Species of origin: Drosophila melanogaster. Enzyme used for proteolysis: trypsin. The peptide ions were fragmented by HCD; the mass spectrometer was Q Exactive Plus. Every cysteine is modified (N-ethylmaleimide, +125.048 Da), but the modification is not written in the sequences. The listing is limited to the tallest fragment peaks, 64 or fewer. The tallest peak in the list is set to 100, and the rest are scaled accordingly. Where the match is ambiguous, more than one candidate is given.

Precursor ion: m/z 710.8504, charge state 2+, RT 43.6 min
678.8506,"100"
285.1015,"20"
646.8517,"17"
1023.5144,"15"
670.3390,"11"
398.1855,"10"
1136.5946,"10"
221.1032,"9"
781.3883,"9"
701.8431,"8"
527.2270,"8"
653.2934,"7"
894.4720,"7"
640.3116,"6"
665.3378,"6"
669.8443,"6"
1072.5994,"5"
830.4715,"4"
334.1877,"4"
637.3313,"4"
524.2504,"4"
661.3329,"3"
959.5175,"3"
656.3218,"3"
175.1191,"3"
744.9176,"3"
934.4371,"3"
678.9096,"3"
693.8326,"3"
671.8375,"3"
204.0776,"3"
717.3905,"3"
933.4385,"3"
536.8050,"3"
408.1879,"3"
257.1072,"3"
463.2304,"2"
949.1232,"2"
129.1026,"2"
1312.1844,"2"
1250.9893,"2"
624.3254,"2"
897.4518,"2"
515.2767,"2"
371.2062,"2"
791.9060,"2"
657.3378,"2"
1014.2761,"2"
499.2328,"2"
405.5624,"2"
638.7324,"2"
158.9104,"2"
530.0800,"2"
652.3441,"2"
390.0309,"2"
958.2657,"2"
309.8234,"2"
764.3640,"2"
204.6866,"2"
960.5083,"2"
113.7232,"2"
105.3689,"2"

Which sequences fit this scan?
M[Oxidation]HLELKETM[Oxidation]TR
Confidence in the match: 99%

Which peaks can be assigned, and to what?
m/z 175.12: y1+
m/z 221.10: b2-CH4SO+
m/z 257.11: a2+
m/z 285.10: b2+
m/z 334.19: b3-CH4SO+
m/z 398.19: b3+
m/z 463.23: b4-CH4SO+
m/z 499.23: a4+
m/z 524.25: y4+
m/z 527.23: b4+
m/z 637.33: y10++
m/z 640.31: b5+
m/z 653.29: y5+
m/z 678.85: parent-CH4SO++
m/z 701.84: parent-H2O++
m/z 717.39: y6-CH4SO+
m/z 764.36: y6-NH3+
m/z 781.39: y6+
m/z 830.47: y7-CH4SO+
m/z 894.47: y7+
m/z 897.45: b7+
m/z 959.52: y8-CH4SO+
m/z 1023.51: y8+
m/z 1072.60: y9-CH4SO+
m/z 1136.59: y9+

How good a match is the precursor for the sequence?
That is an error of +0.9 ppm, since the calculated m/z is 710.8498.

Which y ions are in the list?
y1, y4, y5, y6, y7, y8, y9 and y10.

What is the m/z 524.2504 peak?
mz=524.2504; ion=y4+; description=the last 4 residues (TMTR), charge 1+